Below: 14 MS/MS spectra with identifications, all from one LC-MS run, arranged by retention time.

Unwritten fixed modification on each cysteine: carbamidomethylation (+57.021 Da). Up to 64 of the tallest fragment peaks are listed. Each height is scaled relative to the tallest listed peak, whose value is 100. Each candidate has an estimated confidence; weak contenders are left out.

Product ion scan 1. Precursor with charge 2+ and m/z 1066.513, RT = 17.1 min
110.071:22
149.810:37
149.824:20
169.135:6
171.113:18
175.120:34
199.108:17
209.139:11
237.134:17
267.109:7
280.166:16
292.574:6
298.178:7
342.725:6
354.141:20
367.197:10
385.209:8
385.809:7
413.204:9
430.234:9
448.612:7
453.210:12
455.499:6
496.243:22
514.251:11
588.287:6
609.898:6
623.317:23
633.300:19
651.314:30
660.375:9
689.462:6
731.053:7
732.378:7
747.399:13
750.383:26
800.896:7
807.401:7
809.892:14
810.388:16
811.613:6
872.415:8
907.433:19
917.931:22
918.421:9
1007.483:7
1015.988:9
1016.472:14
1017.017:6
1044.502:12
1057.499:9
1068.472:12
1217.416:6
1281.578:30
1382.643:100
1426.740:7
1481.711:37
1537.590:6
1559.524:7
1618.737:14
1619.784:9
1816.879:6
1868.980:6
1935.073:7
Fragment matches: y1 +R (175.120), y6 (660.375), y7 +S (747.399), y8 +C (907.433), y10 +K(+86.04)C (1281.578), y11 +T (1382.643), y12 +V (1481.711), y13(2+) +H (809.892), y15(2+) +SE (917.931), y17(2+) +PV (1015.988), b2 +TP (199.108), b3 +V (298.178), b4 +S (385.209), b5 +E (514.251), b6 +H (651.314), b7 +V (750.383), y13-18(2+) (800.896), y17-17(2+) (1007.483), b3-18 (280.166), b4-18 (367.197), b5-18 (496.243), b6-18 (633.300), b7-18 (732.378), a2 (171.113), a6 (623.317), p-18(2+) (1057.499), internal HV-28 (209.139), internal HV (237.134), internal EH (267.109), internal SEH (354.141), internal PVSE (413.204), internal VSEH (453.210), imm H (110.071), y13(2+)+i (810.388)
Possible peptides:
* TPVSEHVTK(+86.04)CCSGSLVER, probable, 90%
Bond coverage: 12 of 17; Source protein: Albumin (Alb, P07724); Neutral mass: 2131.011 Da

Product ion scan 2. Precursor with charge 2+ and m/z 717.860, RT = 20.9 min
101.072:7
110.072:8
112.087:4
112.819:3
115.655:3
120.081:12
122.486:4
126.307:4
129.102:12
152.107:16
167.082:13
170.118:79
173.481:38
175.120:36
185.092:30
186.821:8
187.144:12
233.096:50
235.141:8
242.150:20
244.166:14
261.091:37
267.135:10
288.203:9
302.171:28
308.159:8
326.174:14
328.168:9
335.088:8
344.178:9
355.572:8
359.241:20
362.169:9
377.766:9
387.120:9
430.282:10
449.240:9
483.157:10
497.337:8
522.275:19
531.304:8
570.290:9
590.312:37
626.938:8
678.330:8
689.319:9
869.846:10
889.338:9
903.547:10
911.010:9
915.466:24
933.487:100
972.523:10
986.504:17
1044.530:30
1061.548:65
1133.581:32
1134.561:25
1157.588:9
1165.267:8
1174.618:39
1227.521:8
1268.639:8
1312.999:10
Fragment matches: y1 +R (175.120), y2 +I (288.203), y3 +A (359.241), y4 +A (430.282), y5 +C (590.312), y7 +K(+86.04)E (933.487), y8 +Q (1061.548), y9 +I (1174.618), b2 +EM (261.091), y7-18 (915.466), y8-17 (1044.530), y8-18(2+) (522.275), y9-17 (1157.588), a2 (233.096), internal IQ (242.150), imm Q (101.072), imm R-17 (112.087)
Possible peptides:
* EMIQK(+86.04)ECAAIR, probable, 90%
Bond coverage: 8 of 10; Source protein: AP-1 complex subunit gamma-1 (Ap1g1, P22892); Neutral mass: 1433.705 Da

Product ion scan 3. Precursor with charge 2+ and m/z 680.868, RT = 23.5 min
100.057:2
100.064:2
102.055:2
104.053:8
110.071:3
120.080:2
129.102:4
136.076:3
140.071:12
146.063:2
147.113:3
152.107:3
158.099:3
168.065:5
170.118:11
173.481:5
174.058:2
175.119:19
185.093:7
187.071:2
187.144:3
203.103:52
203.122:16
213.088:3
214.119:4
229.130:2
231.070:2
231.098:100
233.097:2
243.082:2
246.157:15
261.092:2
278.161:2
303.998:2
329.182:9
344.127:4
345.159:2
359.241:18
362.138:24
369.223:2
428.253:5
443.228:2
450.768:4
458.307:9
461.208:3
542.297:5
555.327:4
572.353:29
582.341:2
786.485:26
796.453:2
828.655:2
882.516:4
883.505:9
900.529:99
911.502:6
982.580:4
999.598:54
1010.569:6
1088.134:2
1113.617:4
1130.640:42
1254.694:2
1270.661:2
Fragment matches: y1 +R (175.119), y2 +A (246.157), y3 +L (359.241), y4 +V (458.307), y5 +N (572.353), y6 +K(+86.04) (786.485), y7 +N (900.529), y7(2+) (450.768), y8 +V (999.598), y9 +M (1130.640), b2 +TE (231.098), b3 +M (362.138), b4 +V (461.208), y2-17 (229.130), y5-17 (555.327), y7-17 (883.505), y9-17 (1113.617), b2-18 (213.088), b3-18 (344.127), a2 (203.103), internal VN (214.119), internal EM-28 (233.097), internal EM-18 (243.082), internal EM (261.092), internal NK(+86.04) (329.182), internal MVN (345.159), internal VNK(+86.04) (428.253), internal NK(+86.04)N (443.228), internal VNK(+86.04)N (542.297), imm E (102.055), imm M (104.053)
Possible peptides:
* TEMVNK(+86.04)NVLAR, probable, 90%
Bond coverage: 9 of 10; Source protein: Reticulon-3 (Rtn3, Q9ES97); Neutral mass: 1359.721 Da

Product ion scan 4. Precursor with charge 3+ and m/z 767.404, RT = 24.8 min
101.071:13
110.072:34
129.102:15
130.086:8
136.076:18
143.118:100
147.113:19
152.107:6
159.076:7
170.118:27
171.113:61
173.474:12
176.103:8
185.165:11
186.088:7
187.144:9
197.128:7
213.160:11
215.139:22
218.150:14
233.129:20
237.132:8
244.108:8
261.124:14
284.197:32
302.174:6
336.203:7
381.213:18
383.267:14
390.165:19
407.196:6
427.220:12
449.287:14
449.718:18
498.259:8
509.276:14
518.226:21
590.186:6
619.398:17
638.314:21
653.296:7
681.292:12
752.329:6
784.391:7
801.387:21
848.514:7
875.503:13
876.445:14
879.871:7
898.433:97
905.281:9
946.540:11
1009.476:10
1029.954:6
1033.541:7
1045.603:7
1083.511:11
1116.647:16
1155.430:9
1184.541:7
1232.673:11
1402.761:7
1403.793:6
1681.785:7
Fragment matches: y1 +K (147.113), y2 +A (218.150), y3 +Y (381.213), y4 +Q (509.276), y5 +E (638.314), y6 +Y (801.387), y7 +P (898.433), y7(2+) (449.718), y9 +GQ (1083.511), y10 +T (1184.541), y14 (1681.785), b2 +AV (171.113), b3 +L (284.197), b4 +V (383.267), b6 +VH (619.398), b9 +PDK(+86.04) (1045.603), b10 +A (1116.647), b13 +TGQ (1402.761), y1-18 (129.102), y1-17 (130.086), y8-17 (1009.476), a2 (143.118), internal TG (159.076), internal VL-28 (185.165), internal GQ (186.088), internal VL (213.160), internal PY-28 (233.129), internal PY (261.124), internal VVH (336.203), internal PYE (390.165), internal PDK(+86.04) (427.220), internal LVVH (449.287), internal PDK(+86.04)A (498.259), internal QPYE (518.226), internal PYEQY (681.292), internal PYEQYA (752.329), imm Q (101.071), imm H (110.072), imm Y (136.076)
Possible peptides:
* AVLVVHPDK(+86.04)ATGQPYEQYAK, probable, 90%
Bond coverage: 14 of 19; Neutral mass: 2299.190 Da

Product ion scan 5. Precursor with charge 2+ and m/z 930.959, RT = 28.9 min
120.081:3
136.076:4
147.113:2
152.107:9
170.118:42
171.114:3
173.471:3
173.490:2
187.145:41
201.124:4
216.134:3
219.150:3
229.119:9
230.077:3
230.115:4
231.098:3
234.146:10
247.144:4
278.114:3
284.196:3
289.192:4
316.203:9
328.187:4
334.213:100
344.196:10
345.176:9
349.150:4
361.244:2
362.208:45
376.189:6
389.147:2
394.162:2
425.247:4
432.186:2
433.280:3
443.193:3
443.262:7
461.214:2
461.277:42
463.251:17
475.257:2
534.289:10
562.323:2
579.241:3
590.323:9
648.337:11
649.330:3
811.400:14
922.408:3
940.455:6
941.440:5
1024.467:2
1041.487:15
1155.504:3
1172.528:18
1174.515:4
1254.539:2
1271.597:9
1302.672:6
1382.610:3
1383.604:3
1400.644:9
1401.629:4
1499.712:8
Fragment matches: y1 +K (147.113), y2 +S (234.146), y4 +TQ (463.251), y5 +A (534.289), y6 +N (648.337), y7 +Y (811.400), y9 +TE (1041.487), y10 +M (1172.528), y11 +V (1271.597), y12 +E (1400.644), b2 +K(+86.04)F (362.208), b3 +V (461.277), b4 +E (590.323), b12 (1499.712), y2-18 (216.134), y9-17 (1024.467), y10-17 (1155.504), y12-17 (1383.604), b2-18 (344.196), b3-18 (443.262), a1 (187.145), a2 (334.213), a3 (433.280), a4 (562.323), internal VE-28 (201.124), internal FV-28 (219.150), internal VE (229.119), internal TQ (230.115), internal TE (231.098), internal FV (247.144), internal YN (278.114), internal VEV (328.187), internal YNA (349.150), internal FVE (376.189), internal TEY (394.162), internal FVEV (475.257), imm F (120.081), imm Y (136.076)
Possible peptides:
* K(+86.04)FVEVMTEYNATQSK, probable, 90%
Bond coverage: 12 of 14; Source protein: Syntaxin-1B (Stx1b, P61264); Neutral mass: 1859.903 Da

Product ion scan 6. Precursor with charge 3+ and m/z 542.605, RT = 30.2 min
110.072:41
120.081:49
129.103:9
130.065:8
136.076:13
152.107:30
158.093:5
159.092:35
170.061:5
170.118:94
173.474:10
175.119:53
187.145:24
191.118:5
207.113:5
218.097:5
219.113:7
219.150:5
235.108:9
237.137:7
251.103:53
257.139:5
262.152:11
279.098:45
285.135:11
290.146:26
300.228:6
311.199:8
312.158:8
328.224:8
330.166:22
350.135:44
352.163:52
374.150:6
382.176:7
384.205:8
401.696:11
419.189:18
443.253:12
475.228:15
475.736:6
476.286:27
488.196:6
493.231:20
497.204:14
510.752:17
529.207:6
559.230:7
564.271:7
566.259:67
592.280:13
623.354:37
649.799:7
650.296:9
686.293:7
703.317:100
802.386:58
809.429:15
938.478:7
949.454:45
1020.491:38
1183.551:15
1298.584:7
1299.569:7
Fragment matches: y1 +R (175.119), y2 +D (290.146), y3 +E (419.189), y4 +F (566.259), y5 +H (703.317), y5(2+) (352.163), y6 +V (802.386), y6(2+) (401.696), y7 +F (949.454), y7(2+) (475.228), y8 +A (1020.491), y8(2+) (510.752), y9 +Y (1183.551), y9(2+) (592.280), y10 +D (1298.584), y10(2+) (649.799), b2 +LK(+86.04) (328.224), b3 +D (443.253), y1-17 (158.093), y5-17 (686.293), b2-17 (311.199), a2 (300.228), internal AF-28 (191.118), internal YA-28 (207.113), internal AF (219.113), internal YA (235.108), internal VH (237.137), internal DY-28 (251.103), internal HF-28 (257.139), internal DY (279.098), internal HF (285.135), internal K(+86.04)D (330.166), internal DYA (350.135), internal YAF (382.176), internal FVH (384.205), internal K(+86.04)DY (493.231), internal DYAF (497.204), internal HFED (529.207), internal K(+86.04)DYA (564.271), imm H (110.072), imm F (120.081), imm Y (136.076), y10(2+)+i (650.296)
Possible peptides:
* LK(+86.04)DYAFVHFEDR, probable, 90%
Bond coverage: 10 of 11; Source protein: Heterogeneous nuclear ribonucleoprotein Q (Hnrnpr, Q8VHM5); Neutral mass: 1624.793 Da

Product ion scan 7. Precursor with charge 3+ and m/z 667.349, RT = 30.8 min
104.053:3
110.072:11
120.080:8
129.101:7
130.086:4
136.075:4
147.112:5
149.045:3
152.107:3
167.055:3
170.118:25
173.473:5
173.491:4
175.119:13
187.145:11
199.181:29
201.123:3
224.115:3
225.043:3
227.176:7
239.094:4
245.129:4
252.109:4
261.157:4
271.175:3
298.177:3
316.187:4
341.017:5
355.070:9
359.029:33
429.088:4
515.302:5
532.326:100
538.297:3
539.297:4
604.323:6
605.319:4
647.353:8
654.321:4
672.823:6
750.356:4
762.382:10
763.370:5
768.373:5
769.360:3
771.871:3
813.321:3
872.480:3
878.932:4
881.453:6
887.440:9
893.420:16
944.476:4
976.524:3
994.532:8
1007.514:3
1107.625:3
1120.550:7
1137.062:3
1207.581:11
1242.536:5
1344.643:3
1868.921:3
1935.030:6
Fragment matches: y1 +R (175.119), y4 +PFI (532.326), y5 +D (647.353), y6 +D (762.382), y7 +M (893.420), y9 +NI (1120.550), y10 +S (1207.581), y11 +H (1344.643), y11(2+) (672.823), y14(2+) +K(+86.04)TN (887.440), b2 +IL (227.176), b8 (994.532), b9 +I (1107.625), y2-17 (271.175), y4-17 (515.302), y14-17(2+) (878.932), y15-18 (1868.921), b8-18 (976.524), a2 (199.181), internal NH-28 (224.115), internal PF (245.129), internal NH (252.109), internal K(+86.04)T-18 (298.177), internal K(+86.04)T (316.187), imm M (104.053), imm H (110.072), imm F (120.080)
Possible peptides:
* ILK(+86.04)TNHSNIMDDPFIR, probable, 90%
Bond coverage: 10 of 15; Source protein: COP9 signalosome complex subunit 2 (Cops2, P61202); Neutral mass: 1999.025 Da

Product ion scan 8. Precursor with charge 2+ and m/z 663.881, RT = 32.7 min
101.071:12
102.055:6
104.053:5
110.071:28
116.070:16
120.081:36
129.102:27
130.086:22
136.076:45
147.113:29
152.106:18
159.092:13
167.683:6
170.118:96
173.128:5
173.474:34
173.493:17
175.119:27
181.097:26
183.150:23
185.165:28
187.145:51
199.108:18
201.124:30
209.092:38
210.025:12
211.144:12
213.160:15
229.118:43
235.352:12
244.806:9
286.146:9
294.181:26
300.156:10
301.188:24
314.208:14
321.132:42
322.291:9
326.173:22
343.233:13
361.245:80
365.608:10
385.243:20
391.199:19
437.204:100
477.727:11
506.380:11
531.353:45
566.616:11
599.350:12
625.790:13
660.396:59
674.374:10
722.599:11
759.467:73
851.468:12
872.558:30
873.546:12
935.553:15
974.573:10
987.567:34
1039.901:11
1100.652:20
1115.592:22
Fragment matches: y1 +K (147.113), y2 +K(+86.04) (361.245), y4 +GI (531.353), y5 +E (660.396), y6 +V (759.467), y7 +I (872.558), y8 +D (987.567), y9 +I (1100.652), y10(2+) +P (599.350), y1-18 (129.102), y1-17 (130.086), y2-18 (343.233), b2-18 (209.092), b4-18 (437.204), a1 (102.055), a2 (199.108), internal EGI (300.156), internal PID (326.173), internal GIK(+86.04) (385.243)
Possible peptides:
* EPIDIVEGIK(+86.04)K, probable, 90%
Bond coverage: 9 of 10; Source protein: Succinate--CoA ligase [ADP-forming] subunit beta, mitochondrial (Sucla2, Q9Z2I9); Neutral mass: 1325.747 Da

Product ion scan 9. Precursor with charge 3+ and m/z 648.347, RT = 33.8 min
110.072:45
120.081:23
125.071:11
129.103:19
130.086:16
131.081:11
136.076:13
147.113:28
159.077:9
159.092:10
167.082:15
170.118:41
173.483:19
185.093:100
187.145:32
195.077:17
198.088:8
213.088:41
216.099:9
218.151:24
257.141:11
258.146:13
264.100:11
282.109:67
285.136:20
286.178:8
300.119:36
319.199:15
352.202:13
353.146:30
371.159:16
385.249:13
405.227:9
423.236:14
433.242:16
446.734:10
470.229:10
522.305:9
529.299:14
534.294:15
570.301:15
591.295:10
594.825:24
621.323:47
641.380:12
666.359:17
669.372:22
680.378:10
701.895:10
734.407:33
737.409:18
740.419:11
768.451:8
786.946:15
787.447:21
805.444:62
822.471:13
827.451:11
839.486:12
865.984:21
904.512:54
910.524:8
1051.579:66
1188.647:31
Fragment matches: y1 +K (147.113), y2 +A (218.151), y3 +T (319.199), y4 +N (433.242), y5 +T (534.294), y6 +S (621.323), y7 +L (734.407), y8 +A (805.444), y9 +V (904.512), y10 +F (1051.579), y11 +H (1188.647), y11(2+) (594.825), y12(2+) +K(+86.04) (701.895), y13(2+) +A (737.409), y14(2+) +V (786.946), y15(2+) +A (822.471), y16(2+) +S (865.984), b2 +DP (213.088), b3 +S (300.119), b4 +A (371.159), b5 +V (470.229), b8(2+) +AK(+86.04)H (446.734), y1-18 (129.103), y1-17 (130.086), b2-18 (195.077), b3-18 (282.109), b4-18 (353.146), a2 (185.093), internal SA-28 (131.081), internal SA (159.077), internal TN-18 (198.088), internal TN (216.099), internal HF-28 (257.141), internal SAV (258.146), internal HF (285.136), internal AK(+86.04) (286.178), internal K(+86.04)H (352.202), internal VAK(+86.04) (385.249), internal AK(+86.04)H (423.236), internal VAK(+86.04)H (522.305), imm H (110.072), imm F (120.081), y14(2+)+i (787.447)
Possible peptides:
* DPSAVAK(+86.04)HFVALSTNTAK, probable, 90%
Bond coverage: 16 of 17; Neutral mass: 1942.019 Da

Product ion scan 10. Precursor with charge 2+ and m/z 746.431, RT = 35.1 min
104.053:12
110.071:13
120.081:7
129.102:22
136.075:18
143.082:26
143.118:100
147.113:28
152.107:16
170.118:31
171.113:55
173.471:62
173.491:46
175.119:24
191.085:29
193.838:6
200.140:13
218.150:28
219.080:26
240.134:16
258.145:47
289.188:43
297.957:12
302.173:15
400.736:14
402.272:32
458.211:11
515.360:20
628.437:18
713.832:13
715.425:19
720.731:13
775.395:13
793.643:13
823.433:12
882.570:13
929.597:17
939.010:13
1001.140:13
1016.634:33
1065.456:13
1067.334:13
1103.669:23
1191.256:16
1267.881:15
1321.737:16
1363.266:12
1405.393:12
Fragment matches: y1 +K (147.113), y2 +A (218.150), y3 +A (289.188), y4 +L (402.272), y5 +L (515.360), y6 +L (628.437), y8 +SK(+86.04) (929.597), y9 +S (1016.634), y10 +S (1103.669), y12 +SM (1321.737), b2 +GI (171.113), b3 +S (258.145), y1-18 (129.102), y2-18 (200.140), b3-18 (240.134), b5-18 (458.211), a2 (143.118), internal AA (143.082), internal SM-28 (191.085), internal SM (219.080), internal SK(+86.04) (302.173), imm M (104.053)
Possible peptides:
* GISMSSSK(+86.04)LLLAAK, probable, 90%
Bond coverage: 11 of 13; Source protein: Talin-1 (Tln1, P26039); Neutral mass: 1490.847 Da

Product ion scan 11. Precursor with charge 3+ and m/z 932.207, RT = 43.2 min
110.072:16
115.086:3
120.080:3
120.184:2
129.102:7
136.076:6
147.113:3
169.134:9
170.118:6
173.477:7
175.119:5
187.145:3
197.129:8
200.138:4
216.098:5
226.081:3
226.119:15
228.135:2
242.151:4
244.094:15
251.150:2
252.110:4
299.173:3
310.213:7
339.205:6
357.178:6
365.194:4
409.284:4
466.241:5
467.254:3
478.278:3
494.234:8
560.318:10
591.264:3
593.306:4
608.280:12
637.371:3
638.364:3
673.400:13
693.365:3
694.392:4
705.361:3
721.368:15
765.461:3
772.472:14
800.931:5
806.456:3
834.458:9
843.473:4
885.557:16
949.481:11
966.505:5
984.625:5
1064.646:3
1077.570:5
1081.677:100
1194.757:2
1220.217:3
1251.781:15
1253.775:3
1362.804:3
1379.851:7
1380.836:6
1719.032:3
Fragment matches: y1 +R (175.119), y4 +GNK(+86.04) (560.318), y5 +L (673.400), y6 +V (772.472), y7 +L (885.557), y8 +V (984.625), y9 +P (1081.677), y10 +I (1194.757), y11 +G (1251.781), y12 +Q (1379.851), b2 +NE (244.094), b3 +L (357.178), b4 +H (494.234), b5 +N (608.280), b6 +L (721.368), b7 +L (834.458), b8 +D (949.481), b9 +K (1077.570), b14(2+) (800.931), y9-17 (1064.646), y12-17 (1362.804), b2-18 (226.081), b8-18(2+) (466.241), a2 (216.098), a7 (806.456), internal PV-28 (169.134), internal PV (197.129), internal NL-28 (200.138), internal PQ (226.119), internal NL (228.135), internal QL (242.151), internal LH (251.150), internal HN (252.110), internal LQG (299.173), internal IPV (310.213), internal PQL (339.205), internal LHN (365.194), internal PVLV (409.284), internal LHNL (478.278), internal PQLQGI (637.371), imm H (110.072)
Possible peptides:
* NELHNLLDKPQLQGIPVLVLGNK(+86.04)R, probable, 90%
Bond coverage: 18 of 23; Neutral mass: 2793.599 Da

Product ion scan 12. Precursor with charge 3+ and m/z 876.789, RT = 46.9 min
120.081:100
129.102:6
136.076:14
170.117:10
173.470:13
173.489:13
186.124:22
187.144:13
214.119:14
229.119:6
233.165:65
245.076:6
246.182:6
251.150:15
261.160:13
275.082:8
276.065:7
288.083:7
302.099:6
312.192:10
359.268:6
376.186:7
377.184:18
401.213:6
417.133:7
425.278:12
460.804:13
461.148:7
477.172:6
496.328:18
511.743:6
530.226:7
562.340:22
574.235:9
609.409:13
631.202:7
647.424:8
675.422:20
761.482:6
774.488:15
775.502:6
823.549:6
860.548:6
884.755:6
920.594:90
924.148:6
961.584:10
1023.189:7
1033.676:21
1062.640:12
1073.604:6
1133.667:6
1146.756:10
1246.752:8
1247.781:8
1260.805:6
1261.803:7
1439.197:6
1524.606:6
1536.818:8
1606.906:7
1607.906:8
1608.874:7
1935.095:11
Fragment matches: y2 +VK (246.182), y3 +I (359.268), y4 +H (496.328), y5 +L (609.409), y6 +K(+86.04) (823.549), y7 +P (920.594), y7(2+) (460.804), y8 +L (1033.676), y9 +L (1146.756), y10 +N (1260.805), y13 +ADC (1606.906), b2 +FL (261.160), b3 +D (376.186), y1-18 (129.102), b5-18 (530.226), a2 (233.165), internal LD (229.119), internal DE (245.076), internal LH (251.150), internal CN (275.082), internal DC (276.065), internal DGD (288.083), internal GDE (302.099), internal PK(+86.04) (312.192), internal LPK(+86.04) (425.278), internal ADCN (461.148), internal PK(+86.04)LHI (675.422), internal PK(+86.04)LHIV (774.488), imm F (120.081), y10+i (1261.803), y13+i (1607.906)
Possible peptides:
* FLDGDEMTLADCNLLPK(+86.04)LHIVK, probable, 90%
Bond coverage: 12 of 21; Source protein: Chloride intracellular channel protein 4 (Clic4, Q9QYB1); Neutral mass: 2627.345 Da

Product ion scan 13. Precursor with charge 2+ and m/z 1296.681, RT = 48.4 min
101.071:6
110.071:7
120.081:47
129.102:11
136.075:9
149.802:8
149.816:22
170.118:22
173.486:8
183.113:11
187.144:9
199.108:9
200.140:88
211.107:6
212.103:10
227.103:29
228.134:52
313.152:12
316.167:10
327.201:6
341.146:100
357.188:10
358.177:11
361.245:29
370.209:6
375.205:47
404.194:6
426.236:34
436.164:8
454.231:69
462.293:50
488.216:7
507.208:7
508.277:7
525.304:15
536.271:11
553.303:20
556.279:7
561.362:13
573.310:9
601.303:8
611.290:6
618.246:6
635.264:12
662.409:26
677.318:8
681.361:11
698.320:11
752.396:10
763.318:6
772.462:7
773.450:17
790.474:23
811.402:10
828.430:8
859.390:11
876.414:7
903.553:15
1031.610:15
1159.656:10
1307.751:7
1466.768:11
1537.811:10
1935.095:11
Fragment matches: y2 +K(+86.04)K (361.245), y3 +T (462.293), y4 +V (561.362), y5 +T (662.409), y6 +Q (790.474), y7 +I (903.553), y8 +Q (1031.610), y9 +Q (1159.656), y11 +CF (1466.768), y12 +A (1537.811), b2 +NL (228.134), b3 +F (375.205), b5 +PE (601.303), b7 +NL (828.430), y1-18 (129.102), y6-18 (772.462), y6-17 (773.450), b2-17 (211.107), b3-18 (357.188), b3-17 (358.177), b6-17 (698.320), b7-17 (811.402), a2 (200.140), internal PE-28 (199.108), internal PE (227.103), internal NLV (327.201), internal PEN (341.146), internal QQI (370.209), internal FQQ (404.194), internal CFQ (436.164), internal PENL (454.231), internal FPEN (488.216), internal PENLV (553.303), internal PENLVQ (681.361), imm Q (101.071), imm F (120.081)
Possible peptides:
* NLFPENLVQACFQQIQTVTK(+86.04)K, probable, 85%
Bond coverage: 14 of 20; Source protein: Excitatory amino acid transporter 2 (Slc1a2, P43006); Neutral mass: 2591.347 Da

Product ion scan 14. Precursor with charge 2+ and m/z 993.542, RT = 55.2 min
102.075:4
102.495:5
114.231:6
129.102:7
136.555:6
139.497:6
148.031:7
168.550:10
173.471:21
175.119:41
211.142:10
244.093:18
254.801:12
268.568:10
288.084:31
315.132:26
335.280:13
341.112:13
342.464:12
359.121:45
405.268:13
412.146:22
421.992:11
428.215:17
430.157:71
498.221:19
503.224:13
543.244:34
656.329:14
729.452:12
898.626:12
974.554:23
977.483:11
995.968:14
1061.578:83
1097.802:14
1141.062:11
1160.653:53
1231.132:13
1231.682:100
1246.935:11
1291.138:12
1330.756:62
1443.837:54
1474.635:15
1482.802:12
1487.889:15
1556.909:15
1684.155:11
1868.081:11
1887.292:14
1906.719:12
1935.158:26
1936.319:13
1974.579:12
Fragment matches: y1 +R (175.119), y5 (729.452), y7 +NM (974.554), y8 +S (1061.578), y9 +V (1160.653), y10 +A (1231.682), y11 +V (1330.756), y12 +L (1443.837), y13 +I (1556.909), b3 +DDG (288.084), b4 +A (359.121), b5 +A (430.157), b6 +I (543.244), b7 +L (656.329), b4-18 (341.112), b5-18 (412.146), internal DGA (244.093), internal DGAA (315.132)
Possible peptides:
* DDGAAILVAVSNMVQK(+86.04)IR, probable, 90%
Bond coverage: 11 of 17; Source protein: NADH-ubiquinone oxidoreductase 75 kDa subunit, mitochondrial (Ndufs1, Q91VD9); Neutral mass: 1985.069 Da

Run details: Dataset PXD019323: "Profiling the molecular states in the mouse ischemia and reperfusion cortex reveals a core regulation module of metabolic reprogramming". The biological source of the sample is Mus musculus. The digest was prepared with trypsin. Peptides were fragmented with HCD and the spectra were recorded on Q Exactive Plus.